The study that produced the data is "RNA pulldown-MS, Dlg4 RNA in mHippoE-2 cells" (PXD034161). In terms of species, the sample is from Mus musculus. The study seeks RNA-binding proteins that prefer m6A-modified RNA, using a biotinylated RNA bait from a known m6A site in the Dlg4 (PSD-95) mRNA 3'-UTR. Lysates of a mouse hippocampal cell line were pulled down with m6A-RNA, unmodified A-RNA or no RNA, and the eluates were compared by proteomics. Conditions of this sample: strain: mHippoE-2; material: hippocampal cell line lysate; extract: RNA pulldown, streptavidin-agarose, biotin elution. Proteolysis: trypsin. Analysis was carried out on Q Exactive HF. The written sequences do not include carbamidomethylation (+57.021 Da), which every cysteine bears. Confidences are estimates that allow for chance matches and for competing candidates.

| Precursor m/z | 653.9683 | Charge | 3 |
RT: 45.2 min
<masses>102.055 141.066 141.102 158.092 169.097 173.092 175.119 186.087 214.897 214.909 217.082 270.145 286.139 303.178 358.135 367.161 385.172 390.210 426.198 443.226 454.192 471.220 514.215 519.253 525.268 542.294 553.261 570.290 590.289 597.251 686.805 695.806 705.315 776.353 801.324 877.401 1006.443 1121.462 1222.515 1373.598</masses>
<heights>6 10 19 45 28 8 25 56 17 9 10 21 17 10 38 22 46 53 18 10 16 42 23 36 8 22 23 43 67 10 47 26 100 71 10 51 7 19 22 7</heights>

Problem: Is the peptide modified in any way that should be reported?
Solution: No, there is none to report.

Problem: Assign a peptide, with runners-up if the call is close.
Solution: {"NAGDLVPATDETADAESGAR": "99%"}

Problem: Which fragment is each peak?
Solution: 102.055 is immonium E | 141.102 is int(PA-CO) | 158.092 is a2 | 169.097 is int(PA) | 173.092 is int(AT) | 175.119 is y1 | 186.087 is b2 | 217.082 is int(TD) | 270.145 is int(PAT) | 286.139 is int(GDL) | 303.178 is y3 | 358.135 is b4 | 385.172 is int(PATD) | 390.210 is y4 | 443.226 is a5 | 454.192 is b5-NH3 | 471.220 is b5 | 514.215 is int(PATDE) | 519.253 is y5 | 542.294 is a6 | 553.261 is b6-NH3 | 570.290 is b6 | 590.289 is y6 | 686.805 is y14-H2O++ | 695.806 is y14++ | 705.315 is y7 | 776.353 is y8 | 877.401 is y9 | 1006.443 is y10 | 1121.462 is y11 | 1222.515 is y12

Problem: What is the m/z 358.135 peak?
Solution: The ion b4 gives the peak at m/z 358.135; it corresponds to the first 4 residues (NAGD), charge 1+.

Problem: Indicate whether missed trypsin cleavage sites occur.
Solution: No site was missed.

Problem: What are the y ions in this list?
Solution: y1, y3, y4, y5, y6, y7, y8, y9, y10, y11, y12 and y14.

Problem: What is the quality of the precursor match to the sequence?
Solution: Since the calculated m/z is 653.9679, the error works out to +0.7 ppm.